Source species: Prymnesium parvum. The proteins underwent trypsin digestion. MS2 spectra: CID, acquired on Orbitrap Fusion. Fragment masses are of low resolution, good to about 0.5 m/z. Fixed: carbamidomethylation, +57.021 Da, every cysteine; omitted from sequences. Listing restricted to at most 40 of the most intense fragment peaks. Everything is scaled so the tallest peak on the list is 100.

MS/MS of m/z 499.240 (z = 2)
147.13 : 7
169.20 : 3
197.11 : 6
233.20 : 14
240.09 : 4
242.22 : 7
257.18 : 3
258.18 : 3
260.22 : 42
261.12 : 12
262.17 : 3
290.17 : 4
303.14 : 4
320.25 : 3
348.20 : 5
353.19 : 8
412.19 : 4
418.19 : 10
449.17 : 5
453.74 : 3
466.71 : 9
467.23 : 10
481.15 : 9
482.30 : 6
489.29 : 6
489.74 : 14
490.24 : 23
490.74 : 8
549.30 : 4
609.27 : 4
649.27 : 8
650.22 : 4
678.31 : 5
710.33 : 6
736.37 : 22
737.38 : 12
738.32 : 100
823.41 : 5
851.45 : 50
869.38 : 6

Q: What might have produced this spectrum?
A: {"YRECELK": "99%"}

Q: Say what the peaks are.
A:
m/z 147.13: y1
m/z 242.22: y2-H2O
m/z 260.22: y2
m/z 303.14: b2-NH3
m/z 320.25: b2
m/z 418.19: y6^2
m/z 449.17: b3
m/z 490.24: precursor-H2O^2
m/z 549.30: y4
m/z 609.27: b4
m/z 678.31: y5
m/z 710.33: a5
m/z 738.32: b5
m/z 823.41: a6
m/z 851.45: b6

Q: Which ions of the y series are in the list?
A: y1, y2, y4, y5 and y6.

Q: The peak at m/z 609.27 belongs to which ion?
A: mz=609.27; ion=b4; description=the first 4 residues (YREC), charge 1+

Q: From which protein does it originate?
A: Uncharacterized protein (AB1Y20_012576, A0AB34IJ68), residues 64 to 70.

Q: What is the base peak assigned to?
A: The peak at m/z 738.32 comes from b5, that is, the first 5 residues (YRECE), charge 1+.